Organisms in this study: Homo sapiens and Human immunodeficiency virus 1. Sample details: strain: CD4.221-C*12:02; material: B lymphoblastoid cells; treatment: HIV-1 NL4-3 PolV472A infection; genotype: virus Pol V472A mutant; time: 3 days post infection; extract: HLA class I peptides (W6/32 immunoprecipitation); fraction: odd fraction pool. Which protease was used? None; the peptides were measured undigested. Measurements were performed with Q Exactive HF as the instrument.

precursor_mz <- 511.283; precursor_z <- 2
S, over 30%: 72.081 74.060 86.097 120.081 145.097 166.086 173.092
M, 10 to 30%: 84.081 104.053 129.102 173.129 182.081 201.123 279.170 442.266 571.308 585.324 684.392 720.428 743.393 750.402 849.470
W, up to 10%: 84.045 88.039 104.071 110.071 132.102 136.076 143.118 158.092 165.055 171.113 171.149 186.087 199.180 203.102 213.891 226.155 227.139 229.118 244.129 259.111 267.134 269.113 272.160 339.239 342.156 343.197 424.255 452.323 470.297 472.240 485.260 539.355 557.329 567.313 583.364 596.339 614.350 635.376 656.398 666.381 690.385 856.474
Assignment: TAVDKVELF
Conf.: very high, 99%
Not ruled out: -
PTMs: none
Elemental formula: C47H76N10O15
Explained intensity: 69%
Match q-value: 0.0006
Protein: Enhancer of filamentation 1 (NEDD9, Q14511)
Taxon: Homo sapiens
Residues the ladder does not order: T1-A2, K5-V6
Assigned peaks: y1+ (166.086); y2+ (279.170); y5+ (635.376); y6+ (750.402); y7+ (849.470); b2+ (173.092); b3+ (272.160); b6+ (614.350); b7+ (743.393); b8+ (856.474); b6-H2O+ (596.339); a1+ (74.060); a2+ (145.097); internal-AV-CO (143.118); internal-AV (171.113); internal-VE-CO (201.123); internal-VE (229.118); internal-DK (244.129); internal-VDK (343.197); internal-VDKV (442.266); internal-KVEL (470.297); internal-DKVE (472.240); Imm-V (72.081); Imm-E-H2O (84.045); Imm-K-NH3 (84.081); Imm-L/I (86.097); Imm-D (88.039); Imm-F (120.081)